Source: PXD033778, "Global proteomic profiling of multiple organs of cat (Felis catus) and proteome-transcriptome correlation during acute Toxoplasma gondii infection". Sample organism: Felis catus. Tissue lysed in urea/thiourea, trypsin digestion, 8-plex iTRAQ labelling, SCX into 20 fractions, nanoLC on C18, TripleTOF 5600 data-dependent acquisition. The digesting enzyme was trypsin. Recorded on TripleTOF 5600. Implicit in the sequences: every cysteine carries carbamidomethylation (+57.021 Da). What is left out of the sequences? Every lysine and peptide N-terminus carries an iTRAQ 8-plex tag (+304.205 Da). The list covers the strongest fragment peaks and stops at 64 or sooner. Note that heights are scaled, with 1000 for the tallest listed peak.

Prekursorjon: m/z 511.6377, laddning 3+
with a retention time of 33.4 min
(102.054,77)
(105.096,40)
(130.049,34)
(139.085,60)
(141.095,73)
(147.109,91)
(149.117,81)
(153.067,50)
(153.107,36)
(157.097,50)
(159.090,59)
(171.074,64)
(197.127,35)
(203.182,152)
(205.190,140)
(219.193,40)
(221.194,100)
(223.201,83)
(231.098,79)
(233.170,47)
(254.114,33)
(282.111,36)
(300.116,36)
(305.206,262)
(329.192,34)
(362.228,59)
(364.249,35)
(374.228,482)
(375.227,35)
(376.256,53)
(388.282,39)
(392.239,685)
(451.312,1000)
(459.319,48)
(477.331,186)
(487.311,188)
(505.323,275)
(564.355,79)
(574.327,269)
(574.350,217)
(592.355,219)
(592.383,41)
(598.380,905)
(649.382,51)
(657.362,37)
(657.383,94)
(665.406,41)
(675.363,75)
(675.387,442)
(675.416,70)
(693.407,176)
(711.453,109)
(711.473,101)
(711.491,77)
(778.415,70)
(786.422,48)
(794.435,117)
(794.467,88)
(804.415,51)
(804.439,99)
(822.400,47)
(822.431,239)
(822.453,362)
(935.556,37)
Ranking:
- SLSTELFK [0.55]
- SLSTEIFK [0.45]
Fragment matches for the first candidate:
102.05  E immonium
364.25  a1
392.24  b1
451.31  y1
477.33  a2
487.31  b2-H2O
505.32  b2
564.36  a3
574.35  b3-H2O
592.36  b3
598.38  y2
665.41  a4
675.39  b4-H2O
693.41  b4
711.47  y3
804.44  b5-H2O
822.45  b5